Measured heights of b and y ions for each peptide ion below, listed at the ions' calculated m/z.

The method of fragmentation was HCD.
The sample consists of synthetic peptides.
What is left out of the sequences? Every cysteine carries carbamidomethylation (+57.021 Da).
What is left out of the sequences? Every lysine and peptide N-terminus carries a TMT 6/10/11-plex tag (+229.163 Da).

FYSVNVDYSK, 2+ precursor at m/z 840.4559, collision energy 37
{376.276, 25} y1
{377.239, 38} b1
{463.308, 20} y2
{540.302, 24} b2
{626.371, 41} y3
{627.334, 32} b3
{726.402, 14} b4
{741.398, 17} y4
{840.445, 100} b5
{939.514, 7} b6
{954.509, 14} y6
{1053.578, 5} y7
{1054.541, 24} b7
{1140.610, 8} y8
{1217.604, 3} b8
{1303.673, 7} y9
{1304.636, 4} b9

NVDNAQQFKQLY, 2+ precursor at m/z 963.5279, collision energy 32
{344.213, 26} b1
{443.282, 16} b2
{558.308, 65} b3
{672.351, 21} b4
{743.389, 18} b5
{752.420, 53} b9++
{780.482, 24} y4
{816.449, 100} b10++
{871.447, 23} b6
{872.991, 69} b11++
{927.550, 26} y5
{999.506, 27} b7
{1055.609, 21} y6
{1146.574, 17} b8
{1183.667, 14} y7
{1254.704, 13} y8
{1368.747, 42} y9
{1483.774, 22} y10
{1503.832, 3} b9
{1582.843, 11} y11

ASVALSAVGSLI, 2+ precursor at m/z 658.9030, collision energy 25
{245.186, 41} y2
{332.218, 6} y3
{389.239, 12} y4
{487.308, 6} b3
{488.308, 18} y5
{558.345, 15} b4
{559.345, 6} y6
{671.429, 44} b5
{758.461, 26} b6
{759.461, 6} y8
{829.498, 100} b7
{830.498, 38} y9
{928.567, 50} b8
{929.567, 24} y10
{985.588, 18} b9
{1072.620, 32} b10

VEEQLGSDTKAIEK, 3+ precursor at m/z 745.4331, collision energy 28
{329.239, 17} b1
{376.276, 17} y1
{458.281, 11} b2
{505.318, 11} y2
{574.376, 100} y6++
{587.324, 11} b3
{618.402, 6} y3
{689.440, 11} y4
{703.916, 11} y9++
{715.382, 6} b4
{760.458, 6} y10++
{773.430, 6} b10++
{1087.547, 11} b8

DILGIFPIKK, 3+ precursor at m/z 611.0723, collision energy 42
{345.197, 89} b1
{367.270, 7} y2++
{376.276, 36} y1
{423.812, 2} y3++
{458.281, 50} b2
{472.339, 59} y4++
{545.873, 32} y5++
{571.365, 33} b3
{602.415, 5} y6++
{628.387, 100} b4
{630.926, 18} y7++
{687.468, 15} y8++
{728.471, 6} b9++
{733.534, 19} y2
{741.471, 58} b5
{744.010, 6} y9++
{846.618, 8} y3
{888.539, 31} b6
{943.670, 50} y4
{985.592, 2} b7
{1090.739, 16} y5
{1098.676, 3} b8
{1203.823, 2} y6
{1260.844, 7} y7
{1373.928, 1} y8

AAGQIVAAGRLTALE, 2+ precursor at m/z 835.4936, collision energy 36
{148.060, 9} y1
{261.145, 15} y2
{301.207, 100} b1
{332.182, 3} y3
{372.244, 57} b2
{429.266, 30} b3
{557.324, 95} b4
{562.841, 46} b10++
{619.383, 7} b11++
{669.906, 26} b12++
{670.409, 87} b5
{702.414, 6} y6
{705.425, 54} b13++
{759.436, 18} y7
{761.967, 62} b14++
{769.477, 69} b6
{830.473, 22} y8
{840.514, 50} b7
{901.510, 40} y9
{911.551, 21} b8
{968.573, 7} b9
{1000.579, 43} y10
{1113.663, 27} y11
{1124.674, 3} b10
{1241.721, 9} y12
{1298.743, 31} y13
{1369.780, 35} y14

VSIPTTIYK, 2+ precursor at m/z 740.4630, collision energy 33
{329.239, 36} b1
{376.276, 20} y1
{416.271, 57} b2
{476.289, 3} y6++
{529.355, 77} b3
{539.339, 25} y2
{626.407, 1} b4
{652.423, 8} y3
{727.455, 4} b5
{753.471, 8} y4
{828.503, 7} b6
{854.518, 5} y5
{941.587, 7} b7
{951.571, 100} y6
{1064.655, 6} y7
{1104.650, 4} b8
{1151.687, 21} y8

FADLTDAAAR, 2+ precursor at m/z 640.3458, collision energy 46
{175.119, 87} y1
{246.156, 9} y2
{317.193, 7} y3
{377.239, 29} b1
{388.230, 92} y4
{448.276, 15} b2
{503.257, 7} y5
{563.303, 100} b3
{604.305, 4} y6
{676.387, 20} b4
{717.389, 21} y7
{777.434, 5} b5
{832.416, 3} y8
{892.461, 32} b6
{903.453, 3} y9
{963.498, 4} b7